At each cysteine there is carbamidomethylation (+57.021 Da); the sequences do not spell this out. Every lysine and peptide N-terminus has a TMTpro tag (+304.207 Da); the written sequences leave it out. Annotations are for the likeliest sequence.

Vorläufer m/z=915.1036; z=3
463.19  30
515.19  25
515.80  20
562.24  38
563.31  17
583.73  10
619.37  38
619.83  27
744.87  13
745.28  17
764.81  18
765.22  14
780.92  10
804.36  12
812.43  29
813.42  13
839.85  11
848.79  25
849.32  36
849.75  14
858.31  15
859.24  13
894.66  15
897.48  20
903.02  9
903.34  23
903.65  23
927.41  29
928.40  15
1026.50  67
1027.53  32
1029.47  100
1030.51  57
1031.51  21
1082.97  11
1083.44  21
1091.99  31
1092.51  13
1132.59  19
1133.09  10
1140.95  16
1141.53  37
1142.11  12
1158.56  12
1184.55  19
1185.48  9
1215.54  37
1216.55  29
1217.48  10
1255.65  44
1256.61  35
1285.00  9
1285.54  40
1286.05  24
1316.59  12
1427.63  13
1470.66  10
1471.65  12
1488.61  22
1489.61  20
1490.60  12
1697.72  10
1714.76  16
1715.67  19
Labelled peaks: y4 (463.19); y5 (562.24); y7 (804.36); y9 (1029.47); y9++ (515.19); y10 (1158.56); y11 (1215.54); y12 (1316.59); y14 (1488.61); y14++ (745.28); b4 (812.43); b5 (927.41); b6 (1026.50); b7 (1083.44); b8 (1184.55); b9 (1255.65); b11 (1427.63); b12++ (764.81); b14 (1714.76); b14++ (858.31); b18++ (1091.99); b19++ (1140.95); b22++ (1285.54); y14-H2O (1470.66); y14-NH3 (1471.65); b14-NH3 (1697.72); b15-H2O++ (897.48); y5 M+1 (563.31); b4 M+1 (813.42); b5 M+1 (928.40); b6 M+1 (1027.53); y9 M+1 (1030.51); b8 M+1 (1185.48); y11 M+1 (1216.55); b9 M+1 (1256.61); y14 M+1 (1489.61); b14 M+1 (1715.67)
Likeliest peptide: FCTVDVGTAN[Deamidated]GTGEPQEIVCGAR [strong, 95%]
Mass error: -0.9 ppm
Bonds covered: 14 of 22
Source protein: Phenylalanine--tRNA ligase beta subunit (pheT, A0A291Q3X9)
Protein positions: 68-90
Protein's organism: Streptomyces formicae
Precursor neutral mass: 2742.289 Da

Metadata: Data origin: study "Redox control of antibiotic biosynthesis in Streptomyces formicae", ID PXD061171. The sample analysed here came from Streptomyces formicae. Experimental condition: material: whole-cell biomass; medium: SFM agar; time: 5 days growth. The proteins had been digested by trypsin. For these measurements the instrument was Orbitrap Eclipse and fragmentation was done by CID. Fragments were measured at unit resolution, so match them within 0.5 m/z.